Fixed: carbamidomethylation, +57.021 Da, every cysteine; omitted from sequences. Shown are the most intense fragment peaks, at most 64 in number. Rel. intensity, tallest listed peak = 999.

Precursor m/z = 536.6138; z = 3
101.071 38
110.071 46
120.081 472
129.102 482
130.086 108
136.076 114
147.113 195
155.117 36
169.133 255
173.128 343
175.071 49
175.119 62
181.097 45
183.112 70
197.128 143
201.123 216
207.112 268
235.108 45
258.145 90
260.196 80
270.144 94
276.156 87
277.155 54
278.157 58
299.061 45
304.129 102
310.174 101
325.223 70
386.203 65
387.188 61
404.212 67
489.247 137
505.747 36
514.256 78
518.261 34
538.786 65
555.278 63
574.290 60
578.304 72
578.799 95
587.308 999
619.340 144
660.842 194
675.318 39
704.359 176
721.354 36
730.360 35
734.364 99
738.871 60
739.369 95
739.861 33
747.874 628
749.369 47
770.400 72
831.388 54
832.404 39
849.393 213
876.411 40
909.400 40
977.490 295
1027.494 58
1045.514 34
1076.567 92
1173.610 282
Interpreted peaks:
ion	m/z
y(1) +K	147.11
y(2) +E	276.16
y(3) +Q	404.21
y(5) +SK	619.34
y(5)(2+)	310.17
y(6) +D	734.36
y(7) +D	849.39
y(8) +K	977.49
y(8)(2+)	489.25
y(9)(2+) +V	538.79
y(10) +P	1173.61
y(10)(2+)	587.31
y(11)(2+) +F	660.84
y(12)(2+) +S	704.36
y(13)(2+) +S	747.87
b(2) +IS	201.12
y(1)-H2O	129.10
y(1)-NH3	130.09
y(2)-H2O	258.15
y(3)-H2O	386.20
y(3)-NH3	387.19
y(7)-H2O	831.39
y(10)-H2O(2+)	578.30
y(10)-NH3(2+)	578.80
y(13)-H2O(2+)	738.87
b(2)-H2O	183.11
b(3)-H2O	270.14
a(2)	173.13
internal-PV-CO	169.13
internal-SS	175.07
internal-PV	197.13
internal-SF-CO	207.11
internal-SF	235.11
internal-PVK	325.22
internal-PVKDD	555.28
Q immonium	101.07
F immonium	120.08
y(13)-H2O(2+) M+1	739.37
Possible identities:
  ISSFPVKDDSKQEK (prob. 0.99)
Elemental formula: C70H114N18O25; Calculated mass: 1606.8203 Da; Precursor error: -0.4 ppm; Backbone bonds with an ion: 12 of 13

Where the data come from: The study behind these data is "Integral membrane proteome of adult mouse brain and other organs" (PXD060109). Species of origin: Mus musculus. Sample conditions: genotype: wild type; material: spleen; extract: integral membrane fraction (carbonate-extracted); time: adult. Proteins were cut into peptides with trypsin.